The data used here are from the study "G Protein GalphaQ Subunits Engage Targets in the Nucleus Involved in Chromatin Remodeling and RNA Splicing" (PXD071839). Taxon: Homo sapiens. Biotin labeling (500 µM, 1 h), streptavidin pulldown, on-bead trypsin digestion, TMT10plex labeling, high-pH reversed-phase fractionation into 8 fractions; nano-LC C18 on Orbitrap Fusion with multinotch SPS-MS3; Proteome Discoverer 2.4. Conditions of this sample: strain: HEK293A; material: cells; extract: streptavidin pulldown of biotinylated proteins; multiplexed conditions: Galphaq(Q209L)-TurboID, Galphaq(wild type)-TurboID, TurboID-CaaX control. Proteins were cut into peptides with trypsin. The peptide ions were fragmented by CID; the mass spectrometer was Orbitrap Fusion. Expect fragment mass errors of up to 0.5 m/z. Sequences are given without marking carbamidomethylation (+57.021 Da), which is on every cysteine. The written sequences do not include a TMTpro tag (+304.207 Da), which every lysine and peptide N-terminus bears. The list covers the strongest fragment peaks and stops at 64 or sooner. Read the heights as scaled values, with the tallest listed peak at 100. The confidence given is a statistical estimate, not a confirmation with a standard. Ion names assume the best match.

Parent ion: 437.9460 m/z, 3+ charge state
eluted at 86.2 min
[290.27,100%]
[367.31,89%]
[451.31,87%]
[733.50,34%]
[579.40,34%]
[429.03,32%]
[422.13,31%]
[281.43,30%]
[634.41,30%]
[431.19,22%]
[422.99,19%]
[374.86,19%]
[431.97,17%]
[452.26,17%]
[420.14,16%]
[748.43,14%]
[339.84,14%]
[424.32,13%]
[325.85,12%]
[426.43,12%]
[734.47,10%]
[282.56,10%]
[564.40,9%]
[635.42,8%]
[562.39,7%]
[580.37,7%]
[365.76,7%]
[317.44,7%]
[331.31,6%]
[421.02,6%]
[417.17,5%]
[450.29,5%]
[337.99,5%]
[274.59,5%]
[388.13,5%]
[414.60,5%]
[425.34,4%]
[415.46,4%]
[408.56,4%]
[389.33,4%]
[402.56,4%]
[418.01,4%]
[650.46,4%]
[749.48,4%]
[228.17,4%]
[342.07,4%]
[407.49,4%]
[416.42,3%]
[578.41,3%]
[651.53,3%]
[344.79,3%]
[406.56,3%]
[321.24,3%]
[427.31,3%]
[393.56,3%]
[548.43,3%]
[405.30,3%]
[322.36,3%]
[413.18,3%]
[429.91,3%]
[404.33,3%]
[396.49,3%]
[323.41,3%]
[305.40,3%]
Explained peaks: 451.31 is y(1) +K; 564.40 is y(2) +L; 748.43 is b(5); 374.86 is b(5) 2+; 431.19 is b(6) 2+ +L; 562.39 is a(3); 452.26 is y(1) iso1; 749.48 is b(5) iso1
ID: PTSASLK (toss-up, 45%); alternatively TASPSIK (long shot, 10%); alternatively TTGSLPK (long shot, 5%)